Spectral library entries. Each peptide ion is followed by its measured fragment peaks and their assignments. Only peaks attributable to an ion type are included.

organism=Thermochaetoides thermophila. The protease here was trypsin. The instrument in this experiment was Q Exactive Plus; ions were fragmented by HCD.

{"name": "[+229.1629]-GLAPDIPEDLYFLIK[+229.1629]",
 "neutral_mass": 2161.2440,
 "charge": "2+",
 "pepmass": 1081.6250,
 "mzs": [230.169,287.190,342.129,372.279,376.274,400.274,443.316,455.211,471.311,489.357,602.439,683.390,749.510,768.481,796.473,912.569,1025.653,1137.598,1250.681,1366.776,1413.741,1479.852,1691.944],
 "intensities": [31,15,15,9,45,32,13,6,72,20,20,100,25,7,52,11,24,26,9,50,8,19,19],
 "ion": ["intact tag","b1","internal PED","a2","y1","b2","a3","internal DIPE","b3","y2","y3","b5","y4","a6","b6","y5","y6","b9","b10","y9","b11","y10","y12"]}
Match confidence: 0.99

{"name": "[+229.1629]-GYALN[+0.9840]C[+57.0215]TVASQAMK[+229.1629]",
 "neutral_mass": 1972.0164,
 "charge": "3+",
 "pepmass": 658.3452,
 "mzs": [230.170,376.275,507.315,521.291,578.352,634.375,706.412,749.402,793.443,864.480,909.435,992.470,1010.479,1109.547],
 "intensities": [68,82,94,49,100,80,27,68,63,65,48,50,49,23],
 "ion": ["intact tag","y1","y2","b3","y3","b4","y4","b5","y5","y6","b6","b7-H2O","b7","b8"]}
Match confidence: 0.99